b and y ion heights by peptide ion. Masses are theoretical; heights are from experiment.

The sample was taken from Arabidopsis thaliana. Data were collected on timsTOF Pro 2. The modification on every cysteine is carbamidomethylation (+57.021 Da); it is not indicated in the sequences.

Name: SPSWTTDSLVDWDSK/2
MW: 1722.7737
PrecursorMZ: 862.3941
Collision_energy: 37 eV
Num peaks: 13
349.172 59 y3
535.251 28 y4
559.251 100 b5
650.278 28 y5
749.346 79 y6
862.430 100 y7
949.463 14 y8
1074.510 42 b10
1165.537 53 y10
1266.585 12 y11
1452.664 85 y12
1490.643 58 b13
1539.696 6 y13

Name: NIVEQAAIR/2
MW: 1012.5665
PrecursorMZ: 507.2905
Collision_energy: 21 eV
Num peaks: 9
327.203 45 b3
359.240 28 y3
430.277 23 y4
456.245 30 b4
558.336 26 y5
655.341 25 b6
687.378 51 y6
726.378 37 b7
786.447 100 y7

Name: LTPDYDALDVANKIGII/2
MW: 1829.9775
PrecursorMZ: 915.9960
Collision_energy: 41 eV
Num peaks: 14
302.207 100 y3
427.219 59 b4
543.386 42 y5
657.429 21 y6
705.309 53 b6
728.466 38 y7
776.346 67 b7
827.535 29 y8
889.430 30 b8
942.562 50 y9
1004.457 37 b9
1055.646 48 y10
1416.701 34 b13
1586.806 45 b15